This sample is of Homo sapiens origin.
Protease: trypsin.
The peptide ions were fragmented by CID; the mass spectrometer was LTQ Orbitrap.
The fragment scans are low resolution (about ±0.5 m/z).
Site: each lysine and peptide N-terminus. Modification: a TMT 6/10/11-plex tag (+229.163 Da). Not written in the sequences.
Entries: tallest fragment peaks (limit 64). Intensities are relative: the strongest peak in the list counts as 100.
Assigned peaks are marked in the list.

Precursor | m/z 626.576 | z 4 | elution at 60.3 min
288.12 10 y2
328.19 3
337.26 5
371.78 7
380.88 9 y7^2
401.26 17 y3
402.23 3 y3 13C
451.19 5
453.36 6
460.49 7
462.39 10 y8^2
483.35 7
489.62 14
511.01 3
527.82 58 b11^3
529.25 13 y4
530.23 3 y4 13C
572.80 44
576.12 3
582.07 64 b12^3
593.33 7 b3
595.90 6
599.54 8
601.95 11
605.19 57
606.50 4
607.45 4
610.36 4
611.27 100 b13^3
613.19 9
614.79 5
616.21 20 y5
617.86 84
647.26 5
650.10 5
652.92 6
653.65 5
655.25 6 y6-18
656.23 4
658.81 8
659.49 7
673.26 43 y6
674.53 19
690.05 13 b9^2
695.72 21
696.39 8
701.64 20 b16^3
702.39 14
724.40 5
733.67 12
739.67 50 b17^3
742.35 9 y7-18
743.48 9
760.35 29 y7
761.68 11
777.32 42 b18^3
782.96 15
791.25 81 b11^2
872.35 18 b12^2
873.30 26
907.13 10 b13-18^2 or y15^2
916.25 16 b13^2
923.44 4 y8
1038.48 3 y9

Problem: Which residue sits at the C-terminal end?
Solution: Arginine, written R.

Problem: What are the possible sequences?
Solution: LLHPFHEQFSDYSGSQILR - high

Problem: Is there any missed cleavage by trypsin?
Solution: Zero.

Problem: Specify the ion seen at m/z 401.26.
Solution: You are looking at y3 at m/z 401.26, which corresponds to the last 3 residues (ILR), charge 1+.

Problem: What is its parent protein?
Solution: Midasin (MDN1, Q9NU22), residues 5434 to 5452.

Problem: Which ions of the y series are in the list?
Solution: y2, y3, y4, y5, y6, y7, y8 and y9.